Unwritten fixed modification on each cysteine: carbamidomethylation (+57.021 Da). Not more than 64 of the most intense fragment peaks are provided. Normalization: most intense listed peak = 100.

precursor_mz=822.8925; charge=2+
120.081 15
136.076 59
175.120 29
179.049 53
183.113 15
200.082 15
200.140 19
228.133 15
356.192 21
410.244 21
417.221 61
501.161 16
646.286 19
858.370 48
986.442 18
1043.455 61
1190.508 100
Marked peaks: 175.120 y1; 417.221 y4; 646.286 y6; 858.370 y8; 986.442 y10; 1043.455 y11; 1190.508 y12; 356.192 b4; 200.140 int. LN-CO; 228.133 int. LN; 120.081 imm. F
Best hit: AGLNVFGGAPDNDQGGR (0.99)
Monoisotopic mass: 1643.7652 Da; Mass error: +3.2 ppm; Order not shown by the fragments: A1-N4, G8-A9, P10-D11, N12-D13, Q14-G16

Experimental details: Sample species: Arabidopsis thaliana. The sample: material: seedlings; time: 10 days growth; medium: liquid half-strength Murashige and Skoog with 1% sucrose; extract: microsomal fraction, anti-GFP immunoprecipitation. Proteins were cut into peptides with trypsin. Fragmentation: HCD; instrument: Q Exactive HF.